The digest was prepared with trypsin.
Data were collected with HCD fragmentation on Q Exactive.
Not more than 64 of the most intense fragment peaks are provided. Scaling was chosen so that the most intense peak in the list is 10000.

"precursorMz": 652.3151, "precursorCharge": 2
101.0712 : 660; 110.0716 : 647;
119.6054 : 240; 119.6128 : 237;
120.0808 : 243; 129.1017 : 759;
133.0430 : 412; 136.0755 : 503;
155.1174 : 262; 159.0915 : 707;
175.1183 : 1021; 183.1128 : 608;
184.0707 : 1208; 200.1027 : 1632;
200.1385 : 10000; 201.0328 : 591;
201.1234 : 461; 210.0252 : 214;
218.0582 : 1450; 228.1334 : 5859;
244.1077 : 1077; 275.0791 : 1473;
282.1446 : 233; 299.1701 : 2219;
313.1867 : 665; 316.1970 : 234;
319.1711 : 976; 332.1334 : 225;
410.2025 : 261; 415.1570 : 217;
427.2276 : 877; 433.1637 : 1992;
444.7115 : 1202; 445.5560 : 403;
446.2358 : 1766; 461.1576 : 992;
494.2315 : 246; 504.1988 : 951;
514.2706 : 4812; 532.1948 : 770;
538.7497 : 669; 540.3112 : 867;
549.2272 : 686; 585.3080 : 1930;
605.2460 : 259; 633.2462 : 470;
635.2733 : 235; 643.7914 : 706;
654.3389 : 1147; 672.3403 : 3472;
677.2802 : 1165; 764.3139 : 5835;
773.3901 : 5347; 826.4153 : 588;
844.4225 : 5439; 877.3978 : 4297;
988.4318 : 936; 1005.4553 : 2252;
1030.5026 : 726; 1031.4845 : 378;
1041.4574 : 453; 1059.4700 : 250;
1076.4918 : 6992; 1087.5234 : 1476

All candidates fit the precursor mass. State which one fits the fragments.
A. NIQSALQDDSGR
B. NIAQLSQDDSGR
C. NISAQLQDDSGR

Select B (NIAQLSQDDSGR). The matched b and y ions number 8 for A, 13 for B and 8 for C.

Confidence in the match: near certain, 99%
Peak annotations:
200.14,a2
1076.49,y10
228.13,b2
764.31,y7
877.40,y8
1005.46,y9
299.17,b3
200.10,int. AQ
677.28,y6
175.12,y1
319.17,y3
988.43,y9-NH3
427.23,b4
540.31,b5
532.19,y5-NH3
549.23,y5
538.75,y10++
313.19,int. IAQ
101.07,immonium Q
183.11,int. LS-H2O
201.12,int. LS
410.20,b4-NH3
1059.47,y10-NH3
494.23,y9-H2O++
282.14,b3-NH3